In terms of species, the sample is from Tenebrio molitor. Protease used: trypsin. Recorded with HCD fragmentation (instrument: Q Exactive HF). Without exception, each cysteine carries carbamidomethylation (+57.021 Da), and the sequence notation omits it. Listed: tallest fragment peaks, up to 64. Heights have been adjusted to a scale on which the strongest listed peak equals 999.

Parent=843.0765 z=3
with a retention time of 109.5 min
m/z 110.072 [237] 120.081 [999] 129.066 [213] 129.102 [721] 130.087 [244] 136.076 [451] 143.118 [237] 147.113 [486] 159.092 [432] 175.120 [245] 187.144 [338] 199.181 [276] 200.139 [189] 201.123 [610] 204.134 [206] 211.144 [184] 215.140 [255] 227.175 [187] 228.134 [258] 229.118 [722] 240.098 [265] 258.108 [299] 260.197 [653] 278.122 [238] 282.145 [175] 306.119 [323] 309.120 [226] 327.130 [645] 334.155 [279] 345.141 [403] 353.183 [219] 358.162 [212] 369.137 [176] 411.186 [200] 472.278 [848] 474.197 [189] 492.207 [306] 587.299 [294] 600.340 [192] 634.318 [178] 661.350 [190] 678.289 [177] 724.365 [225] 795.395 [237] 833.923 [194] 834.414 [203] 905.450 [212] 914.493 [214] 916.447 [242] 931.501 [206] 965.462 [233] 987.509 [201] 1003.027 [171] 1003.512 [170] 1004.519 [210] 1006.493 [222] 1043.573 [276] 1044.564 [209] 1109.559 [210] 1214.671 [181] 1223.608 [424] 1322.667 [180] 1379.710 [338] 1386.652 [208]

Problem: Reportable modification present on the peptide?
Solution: None.

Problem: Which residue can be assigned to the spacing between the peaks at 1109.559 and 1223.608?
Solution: The residue mass of asparagine (N) is 114.043, which matches the gap of 114.049.

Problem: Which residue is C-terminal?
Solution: K, lysine.

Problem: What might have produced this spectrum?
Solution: VEEQLAFSDWVNSNLAHDPDLK
Confidence: 99%

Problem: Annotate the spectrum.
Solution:
| m/z | ion |
|---|---|
| 120.081 | imm F |
| 472.278 | y(4) |
| 229.118 | b(2) |
| 129.102 | y(1)-H2O |
| 260.197 | y(2) |
| 201.123 | a(2) |
| 147.113 | y(1) |
| 159.092 | imm W |
| 1223.608 | y(11) |
| 587.299 | y(5) |
| 130.087 | y(1)-NH3 |
| 110.072 | imm H |
| 795.395 | y(7) |
| 724.365 | y(6) |
| 358.162 | b(3) |
| 1004.519 | y(9)-H2O |
| 1109.559 | y(10) |
| 1322.667 | y(12) |

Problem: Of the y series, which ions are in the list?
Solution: y1, y2, y4, y5, y6, y7, y10, y11 and y12.